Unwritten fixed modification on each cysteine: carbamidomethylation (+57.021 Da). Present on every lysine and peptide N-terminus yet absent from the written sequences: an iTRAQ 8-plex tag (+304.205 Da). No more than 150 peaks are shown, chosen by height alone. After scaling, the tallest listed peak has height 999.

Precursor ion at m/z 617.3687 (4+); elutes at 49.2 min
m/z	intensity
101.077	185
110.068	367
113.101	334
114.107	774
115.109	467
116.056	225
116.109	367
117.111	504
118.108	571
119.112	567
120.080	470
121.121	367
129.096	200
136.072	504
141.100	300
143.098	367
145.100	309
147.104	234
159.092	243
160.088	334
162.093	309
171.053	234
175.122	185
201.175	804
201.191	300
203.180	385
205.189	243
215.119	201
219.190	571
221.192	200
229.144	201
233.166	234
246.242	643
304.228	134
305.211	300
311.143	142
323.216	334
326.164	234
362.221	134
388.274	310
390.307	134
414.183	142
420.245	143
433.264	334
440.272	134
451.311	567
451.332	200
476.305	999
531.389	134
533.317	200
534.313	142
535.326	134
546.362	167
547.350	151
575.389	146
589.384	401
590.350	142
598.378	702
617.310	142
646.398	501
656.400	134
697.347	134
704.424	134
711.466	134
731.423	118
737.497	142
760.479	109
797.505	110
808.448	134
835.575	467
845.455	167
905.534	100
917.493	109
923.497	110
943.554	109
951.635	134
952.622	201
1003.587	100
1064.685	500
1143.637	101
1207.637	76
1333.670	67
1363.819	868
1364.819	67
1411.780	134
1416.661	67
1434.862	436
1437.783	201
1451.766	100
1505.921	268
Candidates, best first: {"KVDIIADAAYSIFK": "99%"}
Mods: only the fixed ones; Formula: C94[13C]21H188N25[15N]3O30; Monoisotopic mass: 2465.4662 Da; Precursor mass error: -8.3 ppm; Matched intensity: 40%; Backbone bonds with an ion: 10 of 13; Measured neutral mass: 2465.446 Da; Order not shown by the fragments: V2-D3, A6-D7, Y10-S11
Interpreted peaks: tag reporter (113.101) | tag reporter (114.107) | tag reporter (115.109) | tag reporter (116.109) | tag reporter (117.111) | tag reporter (118.108) | tag reporter (119.112) | tag reporter (121.121) | imm(Y) (136.072) | tag ion (305.211) | y1 (451.311) | b3^2 (476.305) | b5^2 (589.384) | y2 (598.378) | y3 (711.466) | b1 (737.497) | y5-H2O (943.554) | b4 (1064.685) | b7 (1363.819) | b7 isotope (1364.819) | b8 (1434.862) | b9 (1505.921)

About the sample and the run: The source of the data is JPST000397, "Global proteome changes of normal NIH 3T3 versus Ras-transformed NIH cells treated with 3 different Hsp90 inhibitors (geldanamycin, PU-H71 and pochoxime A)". Sampled organism(s): Mus musculus. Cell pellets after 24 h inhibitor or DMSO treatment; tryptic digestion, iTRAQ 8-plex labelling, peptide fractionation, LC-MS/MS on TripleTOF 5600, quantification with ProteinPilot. Proteins were digested with trypsin. Measured on TripleTOF 5600.